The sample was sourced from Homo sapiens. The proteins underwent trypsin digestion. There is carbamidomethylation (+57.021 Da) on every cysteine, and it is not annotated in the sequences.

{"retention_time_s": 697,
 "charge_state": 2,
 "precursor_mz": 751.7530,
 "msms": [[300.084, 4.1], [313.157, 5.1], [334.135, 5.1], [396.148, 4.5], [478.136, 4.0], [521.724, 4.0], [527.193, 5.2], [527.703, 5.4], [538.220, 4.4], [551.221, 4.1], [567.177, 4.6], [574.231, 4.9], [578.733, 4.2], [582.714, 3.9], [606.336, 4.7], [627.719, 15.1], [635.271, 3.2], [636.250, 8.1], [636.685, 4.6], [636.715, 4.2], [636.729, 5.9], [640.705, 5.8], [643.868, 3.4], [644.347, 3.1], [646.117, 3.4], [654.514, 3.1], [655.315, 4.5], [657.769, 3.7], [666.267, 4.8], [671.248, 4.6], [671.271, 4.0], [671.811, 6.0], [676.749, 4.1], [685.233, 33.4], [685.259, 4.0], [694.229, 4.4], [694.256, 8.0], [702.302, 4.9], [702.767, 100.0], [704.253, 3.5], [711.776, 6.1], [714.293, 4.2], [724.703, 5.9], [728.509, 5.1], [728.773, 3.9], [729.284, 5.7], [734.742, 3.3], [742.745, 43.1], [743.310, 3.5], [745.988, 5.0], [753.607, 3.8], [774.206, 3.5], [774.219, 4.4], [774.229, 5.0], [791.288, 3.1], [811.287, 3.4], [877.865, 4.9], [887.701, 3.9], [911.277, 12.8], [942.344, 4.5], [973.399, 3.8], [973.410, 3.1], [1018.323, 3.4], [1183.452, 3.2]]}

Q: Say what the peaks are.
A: 396.148 (internal-EEH), 578.733 (b10-H3PO4++), 627.719 (b10++), 636.250 (b11-H3PO4++), 640.705 (y10-H2O++), 646.117 (y5), 685.233 (b11++), 702.767 (p-H3PO4++), 729.284 (b6), 742.745 (p-H2O++), 774.219 (y6), 911.277 (y7), 942.344 (y8-H3PO4)

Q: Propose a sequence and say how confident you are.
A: GFEEEHKDS(ph)DDD (prob. 99%)

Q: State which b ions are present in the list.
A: b6, b10 and b11.

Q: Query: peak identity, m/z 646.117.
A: Ion y5 is the peak at m/z 646.117: the last 5 residues (DSDDD), charge 1+.

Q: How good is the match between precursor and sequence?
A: Theoretical m/z 751.7514; mass error +2.1 ppm.